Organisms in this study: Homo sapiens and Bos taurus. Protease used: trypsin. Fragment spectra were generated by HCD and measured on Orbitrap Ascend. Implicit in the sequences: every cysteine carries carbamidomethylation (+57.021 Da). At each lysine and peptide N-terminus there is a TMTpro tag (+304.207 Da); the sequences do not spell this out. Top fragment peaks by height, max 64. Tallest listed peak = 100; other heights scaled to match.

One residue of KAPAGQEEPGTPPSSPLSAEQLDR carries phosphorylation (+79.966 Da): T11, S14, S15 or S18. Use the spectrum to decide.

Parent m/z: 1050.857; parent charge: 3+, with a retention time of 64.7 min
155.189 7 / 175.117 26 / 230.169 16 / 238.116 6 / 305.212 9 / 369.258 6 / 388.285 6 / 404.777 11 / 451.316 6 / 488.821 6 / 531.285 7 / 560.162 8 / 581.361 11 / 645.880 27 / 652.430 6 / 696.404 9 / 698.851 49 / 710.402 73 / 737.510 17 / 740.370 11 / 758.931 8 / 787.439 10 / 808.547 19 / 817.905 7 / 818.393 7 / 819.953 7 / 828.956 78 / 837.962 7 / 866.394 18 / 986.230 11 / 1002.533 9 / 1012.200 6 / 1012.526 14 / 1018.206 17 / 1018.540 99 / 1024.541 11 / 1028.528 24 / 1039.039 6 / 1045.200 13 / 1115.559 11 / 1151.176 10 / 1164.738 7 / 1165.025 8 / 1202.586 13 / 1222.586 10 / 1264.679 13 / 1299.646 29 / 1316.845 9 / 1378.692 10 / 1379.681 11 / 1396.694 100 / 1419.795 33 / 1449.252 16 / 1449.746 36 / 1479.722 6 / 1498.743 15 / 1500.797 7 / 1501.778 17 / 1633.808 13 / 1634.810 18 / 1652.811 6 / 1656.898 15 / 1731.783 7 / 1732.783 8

Assigned site T11: KAPAGQEEPGT[Phospho]PPSSPLSAEQLDR. y13++ at 698.851, y12 at 1299.646 and y13 at 1396.694: consistent with T11, not with S14. T11 accounts for y13++ at 698.851, y12 at 1299.646 and y13 at 1396.694, which S15 cannot do. A fit to y13++ at 698.851, y12 at 1299.646 and y13 at 1396.694 is obtained with T11 and not with S18.

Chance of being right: 99%
Identified fragments:
175.117,y1
531.285,y4
818.393,y7
1028.528,y9
1115.559,y10
1202.586,y11
1299.646,y12
1396.694,y13
698.851,y13++
1731.783,y16
866.394,y16++
737.510,b1
369.258,b1++
808.547,b2
404.777,b2++
488.821,b4++
581.361,b6++
645.880,b7++
1419.795,b8
710.402,b8++
758.931,b9++
787.439,b10++
1378.692,y13-H2O
1479.722,y14-H3PO4
740.370,y14-H3PO4++
1633.808,y16-H3PO4
1656.898,b11-H3PO4
828.956,b11-H3PO4++
1018.206,precursor-H3PO4+++
305.212,tag ion
1634.810,y16-H3PO4 13C
1732.783,y16 13C